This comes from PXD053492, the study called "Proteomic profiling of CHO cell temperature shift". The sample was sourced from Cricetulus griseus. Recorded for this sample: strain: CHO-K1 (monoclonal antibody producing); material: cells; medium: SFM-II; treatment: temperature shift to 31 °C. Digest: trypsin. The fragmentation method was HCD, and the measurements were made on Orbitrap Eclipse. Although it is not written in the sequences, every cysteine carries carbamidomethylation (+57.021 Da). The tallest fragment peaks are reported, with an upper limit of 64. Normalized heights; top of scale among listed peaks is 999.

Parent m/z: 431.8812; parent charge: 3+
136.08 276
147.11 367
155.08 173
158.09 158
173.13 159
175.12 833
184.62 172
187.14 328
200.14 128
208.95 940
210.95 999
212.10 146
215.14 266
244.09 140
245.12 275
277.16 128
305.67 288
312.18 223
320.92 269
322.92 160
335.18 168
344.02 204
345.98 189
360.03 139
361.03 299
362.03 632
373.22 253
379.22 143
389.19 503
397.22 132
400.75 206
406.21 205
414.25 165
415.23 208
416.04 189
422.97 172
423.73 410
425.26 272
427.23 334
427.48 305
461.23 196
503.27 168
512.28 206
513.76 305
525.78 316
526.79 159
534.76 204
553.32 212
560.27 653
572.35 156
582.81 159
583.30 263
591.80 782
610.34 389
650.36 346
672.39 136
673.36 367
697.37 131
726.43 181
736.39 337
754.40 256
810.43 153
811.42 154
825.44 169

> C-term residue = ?
R = arginine.

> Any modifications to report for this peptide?
The answer is no.

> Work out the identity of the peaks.
175.12 → y1
312.18 → y2
425.26 → y3
553.32 → y5
277.16 → y5^2+
610.34 → y6
305.67 → y6^2+
697.37 → y7
754.40 → y8
825.44 → y9
534.76 → y12^2+
583.30 → y13^2+
389.19 → y13^3+
158.09 → y1-NH3
736.39 → y8-H2O
212.10 → int(GPG)
244.09 → int(GGE)

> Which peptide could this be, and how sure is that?
  AGPGGEAGSGGALHR (0.99)